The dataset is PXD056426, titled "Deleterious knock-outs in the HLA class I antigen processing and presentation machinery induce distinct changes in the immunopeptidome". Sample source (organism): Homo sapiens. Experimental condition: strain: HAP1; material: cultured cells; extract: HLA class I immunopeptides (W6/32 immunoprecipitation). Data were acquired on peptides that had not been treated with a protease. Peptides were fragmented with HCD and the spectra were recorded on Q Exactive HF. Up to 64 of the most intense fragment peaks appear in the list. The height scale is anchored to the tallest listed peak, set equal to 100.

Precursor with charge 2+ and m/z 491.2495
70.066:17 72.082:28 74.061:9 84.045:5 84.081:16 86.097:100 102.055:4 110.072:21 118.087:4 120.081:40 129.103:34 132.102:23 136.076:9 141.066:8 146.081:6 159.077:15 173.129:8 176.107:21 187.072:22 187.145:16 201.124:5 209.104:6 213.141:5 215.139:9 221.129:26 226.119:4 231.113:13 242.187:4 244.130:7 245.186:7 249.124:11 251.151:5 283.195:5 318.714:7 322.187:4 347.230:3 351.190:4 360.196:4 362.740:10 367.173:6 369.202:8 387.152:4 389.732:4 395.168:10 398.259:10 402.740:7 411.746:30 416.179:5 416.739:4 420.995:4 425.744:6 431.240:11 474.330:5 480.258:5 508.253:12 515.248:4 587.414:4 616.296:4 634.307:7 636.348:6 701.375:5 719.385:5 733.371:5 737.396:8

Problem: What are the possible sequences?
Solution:
1) FTVGDDKTV (prob. 95%)

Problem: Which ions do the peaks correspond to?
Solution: y1 at 118.087; y3 at 347.230; y6 at 634.307; y7 at 733.371; b2 at 249.124; y2-18 at 201.124; y6-18 at 616.296; b2-18 at 231.113; a2 at 221.129; internal VGDD at 387.152; internal GDDK at 416.179; immonium V at 72.082; immonium T at 74.061; immonium K-17 at 84.081; immonium F at 120.081
Likely co-fragmented peptide: GEAHLKTIL (2+, m/z 491.29): y1 at 132.102; b2 at 187.072; y2 at 245.186; b4 at 395.168; y4 at 474.330; b5 at 508.253; y5 at 587.414; b6 at 636.348; b7 at 737.396